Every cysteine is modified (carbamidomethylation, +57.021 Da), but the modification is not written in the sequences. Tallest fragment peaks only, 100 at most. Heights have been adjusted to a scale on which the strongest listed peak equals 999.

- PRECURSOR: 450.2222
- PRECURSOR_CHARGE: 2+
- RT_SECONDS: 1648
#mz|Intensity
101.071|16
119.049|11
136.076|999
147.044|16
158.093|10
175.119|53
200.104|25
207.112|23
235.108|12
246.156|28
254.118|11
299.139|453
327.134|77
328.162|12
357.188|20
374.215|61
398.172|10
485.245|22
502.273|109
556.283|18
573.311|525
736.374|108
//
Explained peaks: 175.119 y1, 246.156 y2, 374.215 y3, 502.273 y4, 573.311 y5, 736.374 y6, 327.134 b2, 398.172 b3, 158.093 y1-NH3, 357.188 y3-NH3, 485.245 y4-NH3, 556.283 y5-NH3, 299.139 a2, 200.104 int. AQ, 207.112 int. YA-CO, 235.108 int. YA, 328.162 int. AQQ, 101.071 immonium Q, 136.076 immonium Y
Rank 1: YYAQQAR
How sure: 99%
Modifications: none
Elemental formula: C40H58N12O12
Monoisotopic mass: 898.4297 Da
Precursor mass error: +0.1 ppm
Share of listed intensity explained: 99%
Bonds covered: 6 of 6
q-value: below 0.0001

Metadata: Sample organism: Pseudomonas aeruginosa PAO1. Proteins were subjected to digestion with trypsin. Which instrument? Q Exactive.